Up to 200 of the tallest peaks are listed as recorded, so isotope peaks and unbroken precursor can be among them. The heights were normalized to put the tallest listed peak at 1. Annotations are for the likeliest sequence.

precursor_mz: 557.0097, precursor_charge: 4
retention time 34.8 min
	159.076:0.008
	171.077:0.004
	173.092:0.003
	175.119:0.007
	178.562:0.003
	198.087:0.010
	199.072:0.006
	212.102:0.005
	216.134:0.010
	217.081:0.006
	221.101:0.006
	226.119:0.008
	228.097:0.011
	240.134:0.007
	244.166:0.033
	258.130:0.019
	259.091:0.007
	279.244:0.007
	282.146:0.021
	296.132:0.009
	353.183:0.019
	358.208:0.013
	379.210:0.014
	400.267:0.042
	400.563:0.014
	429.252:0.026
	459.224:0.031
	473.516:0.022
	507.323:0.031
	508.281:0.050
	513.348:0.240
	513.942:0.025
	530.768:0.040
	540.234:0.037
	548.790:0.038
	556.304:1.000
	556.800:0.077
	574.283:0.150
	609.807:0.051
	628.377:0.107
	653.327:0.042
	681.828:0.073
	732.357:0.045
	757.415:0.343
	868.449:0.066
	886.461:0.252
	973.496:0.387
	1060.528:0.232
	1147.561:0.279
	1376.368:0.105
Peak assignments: 244.166 is y2, 400.267 is y3, 513.348 is y4, 628.377 is y5, 757.415 is y6, 379.210 is y6^2, 886.461 is y7, 973.496 is y8, 1060.528 is y9, 530.768 is y9^2, 1147.561 is y10, 574.283 is y10^2, 609.807 is y11^2, 681.828 is y13^2, 732.357 is y14^2, 216.134 is b2, 173.092 is b3^2, 868.449 is y7-H2O, 159.076 is internal TG, 199.072 is internal ES-H2O, 217.081 is internal ES, 259.091 is internal EE
First choice: SKEESNSTGSASSSEEDIRPK
Posterior probability: 0.99
Runners-up: none
Molecular formula: C87H145N27O41
Error: +0.3 ppm
Matched intensity: 59%
Precursor neutral mass: 2224.010 Da
Order taken from the database: S1-K2, E4-S7, G9-S10, P20-K21

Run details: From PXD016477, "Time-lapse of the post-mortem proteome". The sample derives from Mus musculus. Conditions of this sample: strain: CBB6F1; material: mandible (dentary); genotype: wild type; treatment: post-mortem at 21 °C; time: 24 h post-mortem. Proteins were cut into peptides with trypsin. Analysis was carried out on Q Exactive.